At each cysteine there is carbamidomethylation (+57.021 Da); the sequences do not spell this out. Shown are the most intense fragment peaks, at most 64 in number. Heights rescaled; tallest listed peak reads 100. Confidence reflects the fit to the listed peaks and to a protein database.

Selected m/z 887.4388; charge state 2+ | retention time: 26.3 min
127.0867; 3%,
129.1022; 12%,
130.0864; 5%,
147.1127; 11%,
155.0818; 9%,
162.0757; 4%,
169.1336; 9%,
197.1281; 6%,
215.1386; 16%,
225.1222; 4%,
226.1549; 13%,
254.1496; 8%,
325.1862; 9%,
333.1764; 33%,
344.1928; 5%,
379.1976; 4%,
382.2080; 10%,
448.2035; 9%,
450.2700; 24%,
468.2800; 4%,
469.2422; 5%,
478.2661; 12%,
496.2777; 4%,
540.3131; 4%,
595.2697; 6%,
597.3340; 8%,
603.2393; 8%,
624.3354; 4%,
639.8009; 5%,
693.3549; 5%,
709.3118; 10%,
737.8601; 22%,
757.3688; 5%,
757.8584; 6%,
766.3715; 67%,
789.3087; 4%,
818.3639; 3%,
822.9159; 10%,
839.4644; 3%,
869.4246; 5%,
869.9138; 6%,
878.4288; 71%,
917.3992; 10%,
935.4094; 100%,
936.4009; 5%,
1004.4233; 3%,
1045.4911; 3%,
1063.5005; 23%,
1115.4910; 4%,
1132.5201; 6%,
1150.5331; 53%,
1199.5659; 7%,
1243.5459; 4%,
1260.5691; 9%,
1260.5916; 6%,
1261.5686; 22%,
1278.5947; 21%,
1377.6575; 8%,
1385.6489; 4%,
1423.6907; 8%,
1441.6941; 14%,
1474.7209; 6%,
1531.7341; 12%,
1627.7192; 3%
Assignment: EIGPVQSKPENFDGEK [99%]
Formula: C77H120N20O28; Mass error: +2.8 ppm; Bond coverage: 13 of 15; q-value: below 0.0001; Protein: Uncharacterized protein (SMACR_00508, A0A8S9A3A0); Residues whose order the peaks leave open: P9-E10, G14-E15
Assignments: internal-GP-CO = 127.09, y1-H2O = 129.10, y1-NH3 = 130.09, y1 = 147.11, internal-GP = 155.08, internal-PV-CO = 169.13, internal-PV = 197.13, a2 = 215.14, b2-H2O = 225.12, internal-KP = 226.15, internal-GPV = 254.15, internal-PVQ = 325.19, y3 = 333.18, internal-QSK = 344.19, b4-H2O = 379.20, internal-GPVQ = 382.21, y4 = 448.20, a5 = 468.28, internal-KPEN = 469.24, b5-H2O = 478.27, b5 = 496.28, internal-PVQSK = 540.31, y5 = 595.27, internal-PENFD = 603.24, b6 = 624.34, y11++ = 639.80, b7-H2O = 693.35, y6 = 709.31, y13++ = 737.86, y14-H2O++ = 757.37, y14-NH3++ = 757.86, y14++ = 766.37, y15++ = 822.92, b8 = 839.46, precursor-H2O++ = 878.43, y8-H2O = 917.40, y8 = 935.41, y9-H2O = 1045.49, y9 = 1063.50, y10-H2O = 1132.52, y10 = 1150.53, y11-H2O = 1260.59, y11-NH3 = 1261.57, y11 = 1278.59, y12 = 1377.66, b13-H2O = 1423.69, b13 = 1441.69, y13 = 1474.72, y14 = 1531.73

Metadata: Source species: Sordaria macrospora. Sample conditions: strain: R19027 (wild type); genotype: wild type; genome: PRJNA391581; material: mycelium; time: 7 days; medium: BMM liquid medium; method: trypsin digestion, pH 8. Cleaved with trypsin.